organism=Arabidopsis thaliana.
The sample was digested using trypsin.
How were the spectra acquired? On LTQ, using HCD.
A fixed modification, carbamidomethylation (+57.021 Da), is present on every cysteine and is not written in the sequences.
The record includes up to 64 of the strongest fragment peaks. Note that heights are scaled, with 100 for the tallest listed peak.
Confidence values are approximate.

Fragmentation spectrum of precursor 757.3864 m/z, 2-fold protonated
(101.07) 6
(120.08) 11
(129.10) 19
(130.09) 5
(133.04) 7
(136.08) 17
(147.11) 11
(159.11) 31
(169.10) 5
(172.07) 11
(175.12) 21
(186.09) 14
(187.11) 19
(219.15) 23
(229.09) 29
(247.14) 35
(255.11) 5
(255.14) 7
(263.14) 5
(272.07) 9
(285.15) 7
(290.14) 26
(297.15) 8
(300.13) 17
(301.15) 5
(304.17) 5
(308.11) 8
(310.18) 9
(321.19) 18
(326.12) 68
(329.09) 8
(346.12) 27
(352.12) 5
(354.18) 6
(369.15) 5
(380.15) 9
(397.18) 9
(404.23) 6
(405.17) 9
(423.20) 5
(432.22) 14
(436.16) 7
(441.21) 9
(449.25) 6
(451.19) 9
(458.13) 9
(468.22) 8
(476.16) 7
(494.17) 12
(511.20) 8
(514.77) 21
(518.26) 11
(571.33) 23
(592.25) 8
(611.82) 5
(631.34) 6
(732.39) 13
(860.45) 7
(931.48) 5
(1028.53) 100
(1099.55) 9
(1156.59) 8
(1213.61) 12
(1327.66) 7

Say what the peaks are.
101.07: imm Q, 159.11: a2+, 169.10: b2-H2O+, 175.12: y1+, 186.09: int(GGA), 187.11: b2+, 229.09: int(NGG), 290.14: y2+, 297.15: int(PAQ), 300.13: int(NGGA), 301.15: b3+, 397.18: b5-H2O+, 405.17: y3+, 468.22: b6-H2O+, 514.77: y9++, 518.26: y4+, 631.34: y5+, 732.39: y6+, 860.45: y7+, 931.48: y8+, 1028.53: y9+, 1156.59: y11+, 1213.61: y12+, 1327.66: y13+

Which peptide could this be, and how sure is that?
SVNGGAPAQTILDDR
Assignment confidence: confident

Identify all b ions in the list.
b2 and b3.

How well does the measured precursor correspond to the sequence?
With a calculated m/z of 757.3839, the error comes to +3.3 ppm.

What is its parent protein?
Dynein light chain (DL4005W, Q84VW0), residues 9 to 23.

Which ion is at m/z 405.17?
The identity of the m/z 405.17 peak is y3+: the last 3 residues (DDR), charge 1+.